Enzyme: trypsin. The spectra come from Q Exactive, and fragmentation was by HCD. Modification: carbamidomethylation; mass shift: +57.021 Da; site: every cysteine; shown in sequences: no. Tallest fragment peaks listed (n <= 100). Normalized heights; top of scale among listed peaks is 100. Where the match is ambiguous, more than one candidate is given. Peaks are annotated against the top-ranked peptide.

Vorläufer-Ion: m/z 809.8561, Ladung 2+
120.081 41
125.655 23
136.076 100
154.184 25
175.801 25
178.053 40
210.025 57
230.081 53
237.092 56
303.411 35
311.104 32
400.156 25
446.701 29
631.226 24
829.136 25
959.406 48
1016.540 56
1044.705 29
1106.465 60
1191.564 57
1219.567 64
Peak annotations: 237.092 is y2, 400.156 is y3, 631.226 is b5, 959.406 is b8, 1106.465 is b9, 1219.567 is b10, 1191.564 is a10, 120.081 is Imm-F, 136.076 is Imm-Y
Proposed peptides:
  RDDEDINTFIYM[Oxidation]A (0.90)
Modified residues: oxidation on M12 | Formula: C69H103N17O26S | Theoretical neutral mass: 1617.6981 Da | Precursor mass error: -0.3 ppm | Matched intensity: 53% | Backbone bonds with an ion: 5 of 12 | Neutral mass: 1617.698 Da | Order not fixed by the main ion series: R1-D5, I6-T8, M12-A13